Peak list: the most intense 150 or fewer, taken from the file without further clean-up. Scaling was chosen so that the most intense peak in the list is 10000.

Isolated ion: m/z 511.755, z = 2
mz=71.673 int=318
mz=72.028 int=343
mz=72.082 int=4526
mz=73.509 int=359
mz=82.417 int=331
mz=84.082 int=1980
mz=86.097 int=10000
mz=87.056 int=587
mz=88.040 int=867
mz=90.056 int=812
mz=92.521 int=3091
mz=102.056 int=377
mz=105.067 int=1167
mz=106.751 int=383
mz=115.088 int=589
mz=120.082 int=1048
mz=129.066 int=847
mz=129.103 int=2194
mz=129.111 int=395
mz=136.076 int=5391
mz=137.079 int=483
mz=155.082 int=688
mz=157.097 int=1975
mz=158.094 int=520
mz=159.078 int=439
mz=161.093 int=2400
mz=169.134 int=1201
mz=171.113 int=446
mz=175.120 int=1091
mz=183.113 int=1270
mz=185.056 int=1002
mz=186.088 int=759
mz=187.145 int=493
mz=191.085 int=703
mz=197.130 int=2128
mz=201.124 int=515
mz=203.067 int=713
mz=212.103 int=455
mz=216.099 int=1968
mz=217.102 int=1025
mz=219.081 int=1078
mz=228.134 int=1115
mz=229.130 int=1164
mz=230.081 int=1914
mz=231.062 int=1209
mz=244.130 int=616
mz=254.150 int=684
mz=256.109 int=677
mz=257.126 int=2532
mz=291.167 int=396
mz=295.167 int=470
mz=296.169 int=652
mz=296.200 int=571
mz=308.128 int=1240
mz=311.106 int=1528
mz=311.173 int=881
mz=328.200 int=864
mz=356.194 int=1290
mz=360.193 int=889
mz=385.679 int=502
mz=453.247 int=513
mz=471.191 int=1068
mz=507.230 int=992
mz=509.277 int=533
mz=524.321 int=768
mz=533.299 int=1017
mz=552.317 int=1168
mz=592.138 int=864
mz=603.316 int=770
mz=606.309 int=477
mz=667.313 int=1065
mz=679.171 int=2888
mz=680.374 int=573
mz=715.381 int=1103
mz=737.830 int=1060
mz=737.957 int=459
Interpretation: VGAGAPVYM(ox)AA (99%)
Modified residues: oxidation on M9
Explained intensity: 38%
Bond coverage: 8 of 10
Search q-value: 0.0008
Precursor neutral mass: 1021.495 Da
Stretches of unproven order: V1-G2, G4-A5
Peak annotations: 90.056 y1 +A; 161.093 y2 +A; 308.128 y3 +M(ox); 471.191 y4 +Y; 667.313 y6 +PV; 157.097 b2 +VG; 228.134 b3 +A; 356.194 b5 +GA; 453.247 b6 +P; 552.317 b7 +V; 715.381 b8 +Y; 244.130 y3-64; 603.316 y6-64; 129.103 a2; 328.200 a5; 524.321 a7; 186.088 int(GAG); 257.126 int(GAGA); 360.193 int(PVY); 507.230 int(PVYM(ox)); 72.082 Imm-V; 136.076 Imm-Y; 137.079 Imm-Y M+1

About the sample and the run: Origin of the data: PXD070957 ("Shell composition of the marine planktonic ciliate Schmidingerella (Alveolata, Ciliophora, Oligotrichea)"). Conditions of this sample: organism: Schmidingerella; strain: SPMC 176; material: shells; medium: artificial seawater with f/2 medium, fed Heterocapsa triquetra and Isochrysis galbana; extract: proteinase K then trypsin digest. For digestion, trypsin was used. The instrument was Q Exactive, and the fragmentation method was HCD.